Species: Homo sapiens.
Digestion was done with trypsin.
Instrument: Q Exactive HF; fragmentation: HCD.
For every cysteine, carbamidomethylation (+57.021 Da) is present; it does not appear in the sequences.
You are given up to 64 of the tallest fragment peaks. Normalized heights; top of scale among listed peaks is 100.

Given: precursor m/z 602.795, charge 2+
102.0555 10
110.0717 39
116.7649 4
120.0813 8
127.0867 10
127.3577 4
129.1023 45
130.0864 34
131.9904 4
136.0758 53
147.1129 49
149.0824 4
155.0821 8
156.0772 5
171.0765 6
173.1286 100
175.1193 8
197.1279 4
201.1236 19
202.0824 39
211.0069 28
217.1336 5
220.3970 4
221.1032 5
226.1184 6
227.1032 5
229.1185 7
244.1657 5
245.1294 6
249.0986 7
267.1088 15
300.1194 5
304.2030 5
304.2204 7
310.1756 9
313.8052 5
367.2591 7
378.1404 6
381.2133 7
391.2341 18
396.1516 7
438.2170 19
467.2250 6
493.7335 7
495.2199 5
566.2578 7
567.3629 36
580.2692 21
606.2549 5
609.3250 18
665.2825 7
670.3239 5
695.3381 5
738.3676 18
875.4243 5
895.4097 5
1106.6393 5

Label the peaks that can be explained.
102.0555	Imm-E
110.0717	Imm-H
129.1023	y1-H2O
130.0864	y1-NH3
136.0758	Imm-Y
147.1129	y1
173.1286	a2
201.1236	b2
229.1185	int EV
249.0986	int EH-H2O
267.1088	int EH
310.1756	y2
378.1404	int EHE-H2O
381.2133	y3
396.1516	int EHE
438.2170	y7++
467.2250	b4
493.7335	y8-H2O++
495.2199	int EHEV
609.3250	y5
695.3381	b6
738.3676	y6
875.4243	y7
895.4097	b8

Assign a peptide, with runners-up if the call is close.
SIEHEVEAYK
Confidence in the match: firm

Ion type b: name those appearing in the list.
b2, b4, b6 and b8.